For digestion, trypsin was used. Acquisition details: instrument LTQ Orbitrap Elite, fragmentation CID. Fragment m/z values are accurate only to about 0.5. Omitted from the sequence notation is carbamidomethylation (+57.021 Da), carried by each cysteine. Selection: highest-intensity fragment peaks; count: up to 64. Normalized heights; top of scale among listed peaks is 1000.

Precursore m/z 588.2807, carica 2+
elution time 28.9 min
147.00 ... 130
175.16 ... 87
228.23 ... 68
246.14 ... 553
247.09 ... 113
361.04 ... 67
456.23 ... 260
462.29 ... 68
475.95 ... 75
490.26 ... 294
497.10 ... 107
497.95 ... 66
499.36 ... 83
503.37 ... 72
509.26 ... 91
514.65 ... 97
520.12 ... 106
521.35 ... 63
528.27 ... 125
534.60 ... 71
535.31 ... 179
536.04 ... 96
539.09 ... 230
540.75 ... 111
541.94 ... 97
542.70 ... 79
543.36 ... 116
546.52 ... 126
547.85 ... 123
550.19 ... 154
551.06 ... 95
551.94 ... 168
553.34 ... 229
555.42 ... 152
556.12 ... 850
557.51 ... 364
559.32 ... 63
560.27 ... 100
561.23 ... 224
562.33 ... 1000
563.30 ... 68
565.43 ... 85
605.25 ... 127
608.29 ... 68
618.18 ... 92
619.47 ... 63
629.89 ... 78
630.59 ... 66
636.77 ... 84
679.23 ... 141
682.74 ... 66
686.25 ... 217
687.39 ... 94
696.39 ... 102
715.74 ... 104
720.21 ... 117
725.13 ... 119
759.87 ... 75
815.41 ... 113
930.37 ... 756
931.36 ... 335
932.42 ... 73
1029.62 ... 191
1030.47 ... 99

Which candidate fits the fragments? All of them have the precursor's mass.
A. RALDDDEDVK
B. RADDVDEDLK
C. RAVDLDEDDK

RALDDDEDVK, labeled A.

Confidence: 99%
Annotated peaks:
- b8, 930.37
- y2, 246.14
- b8 M+1, 931.36
- y4, 490.26
- b4, 456.23
- b5-H2O, 553.34
- b6, 686.25
- y1, 147.00
- y5, 605.25
- y6, 720.21
- b7, 815.41
- b6 M+1, 687.39